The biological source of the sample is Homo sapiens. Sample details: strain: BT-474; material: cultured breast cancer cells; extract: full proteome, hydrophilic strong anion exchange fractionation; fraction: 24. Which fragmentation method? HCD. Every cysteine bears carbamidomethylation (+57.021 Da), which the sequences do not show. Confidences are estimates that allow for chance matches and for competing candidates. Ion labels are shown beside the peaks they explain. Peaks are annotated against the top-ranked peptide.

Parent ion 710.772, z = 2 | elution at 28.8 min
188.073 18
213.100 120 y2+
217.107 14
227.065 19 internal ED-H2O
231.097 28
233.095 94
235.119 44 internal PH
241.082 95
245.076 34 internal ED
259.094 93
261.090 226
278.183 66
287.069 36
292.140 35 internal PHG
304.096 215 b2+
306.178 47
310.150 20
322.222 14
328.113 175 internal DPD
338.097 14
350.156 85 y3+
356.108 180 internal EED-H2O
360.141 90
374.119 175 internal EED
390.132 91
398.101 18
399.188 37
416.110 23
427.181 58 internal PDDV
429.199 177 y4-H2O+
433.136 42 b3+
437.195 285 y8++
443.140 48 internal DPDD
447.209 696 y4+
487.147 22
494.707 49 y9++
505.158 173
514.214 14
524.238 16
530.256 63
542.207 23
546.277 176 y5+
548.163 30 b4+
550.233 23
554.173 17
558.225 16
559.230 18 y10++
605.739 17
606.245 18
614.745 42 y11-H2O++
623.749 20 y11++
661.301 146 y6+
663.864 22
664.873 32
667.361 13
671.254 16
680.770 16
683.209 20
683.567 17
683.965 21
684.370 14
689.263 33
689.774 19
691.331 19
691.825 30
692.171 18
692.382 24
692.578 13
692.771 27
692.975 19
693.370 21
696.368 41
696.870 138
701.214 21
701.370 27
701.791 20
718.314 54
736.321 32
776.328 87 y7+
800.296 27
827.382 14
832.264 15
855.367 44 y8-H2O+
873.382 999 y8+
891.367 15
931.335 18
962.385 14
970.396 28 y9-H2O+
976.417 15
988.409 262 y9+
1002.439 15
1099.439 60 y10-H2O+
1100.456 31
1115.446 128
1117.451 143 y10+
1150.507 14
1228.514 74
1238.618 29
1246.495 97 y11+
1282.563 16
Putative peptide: (+43.01)-MEEDPDDVPHGH (99%)
Modifications: carbamylation on the N-terminus | Calculated monoisotopic mass: 1419.5361 Da | From protein: N-alpha-acetyltransferase 10 (NAA10, P41227)